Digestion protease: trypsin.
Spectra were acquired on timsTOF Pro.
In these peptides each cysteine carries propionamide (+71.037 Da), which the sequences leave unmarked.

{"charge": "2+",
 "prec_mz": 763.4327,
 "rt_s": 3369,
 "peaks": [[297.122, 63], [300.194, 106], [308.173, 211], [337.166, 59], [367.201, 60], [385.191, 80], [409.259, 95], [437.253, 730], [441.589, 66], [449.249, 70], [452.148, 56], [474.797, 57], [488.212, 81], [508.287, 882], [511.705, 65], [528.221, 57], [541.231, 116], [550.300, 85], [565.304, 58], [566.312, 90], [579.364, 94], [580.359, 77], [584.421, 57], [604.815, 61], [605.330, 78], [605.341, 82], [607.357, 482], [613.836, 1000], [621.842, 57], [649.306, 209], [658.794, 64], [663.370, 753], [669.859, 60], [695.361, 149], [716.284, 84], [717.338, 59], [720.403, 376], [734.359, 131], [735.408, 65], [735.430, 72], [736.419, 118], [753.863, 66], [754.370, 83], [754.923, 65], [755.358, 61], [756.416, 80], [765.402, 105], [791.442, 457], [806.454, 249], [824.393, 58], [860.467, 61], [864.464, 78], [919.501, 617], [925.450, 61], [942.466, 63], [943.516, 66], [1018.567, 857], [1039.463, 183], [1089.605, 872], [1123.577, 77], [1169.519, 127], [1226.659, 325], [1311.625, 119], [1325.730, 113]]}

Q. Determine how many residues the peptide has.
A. It contains 14 residues.

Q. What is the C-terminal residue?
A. Arginine, written R.

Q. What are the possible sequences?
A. SIVHAVQAGIFVER [99%]

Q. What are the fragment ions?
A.
mz,ion
300.194,b3+
308.173,internal VHA
409.259,a4+
437.253,b4+
508.287,b5+
550.300,y4+
579.364,a6+
605.330,y11-NH3++
607.357,b6+
613.836,y11++
720.403,y6+
735.408,b7+
754.923,precursor-NH3++
791.442,y7+
806.454,b8+
919.501,y8+
1018.567,y9+
1089.605,y10+
1226.659,y11+
1325.730,y12+